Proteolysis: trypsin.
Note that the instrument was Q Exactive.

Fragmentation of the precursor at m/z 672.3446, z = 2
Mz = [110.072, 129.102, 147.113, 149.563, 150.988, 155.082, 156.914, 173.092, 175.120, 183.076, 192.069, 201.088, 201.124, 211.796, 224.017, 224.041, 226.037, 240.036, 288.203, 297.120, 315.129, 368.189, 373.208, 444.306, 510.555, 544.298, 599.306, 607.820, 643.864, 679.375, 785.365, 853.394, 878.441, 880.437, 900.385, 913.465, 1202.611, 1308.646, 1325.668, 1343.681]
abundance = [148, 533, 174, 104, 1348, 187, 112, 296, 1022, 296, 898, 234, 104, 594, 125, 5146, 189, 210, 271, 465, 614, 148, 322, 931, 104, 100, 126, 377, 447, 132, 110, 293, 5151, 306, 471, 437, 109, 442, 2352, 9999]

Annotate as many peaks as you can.
y1 (175.12), y2 (288.20), y3 (444.31), y10^2+ (607.82), b2 (201.09), b3 (315.13), b7 (785.37), b8 (900.39), y5-NH3 (679.38), y7-NH3 (913.47), y10-NH3^2+ (599.31), b2-H2O (183.08), b3-H2O (297.12), a2 (173.09), parent (1343.68), imm(H) (110.07)

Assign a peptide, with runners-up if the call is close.
EANVSFHDRLR
Posterior probability: 99%

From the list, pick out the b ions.
b2, b3, b7 and b8.

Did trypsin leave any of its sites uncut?
The sequence shows 1: after R9.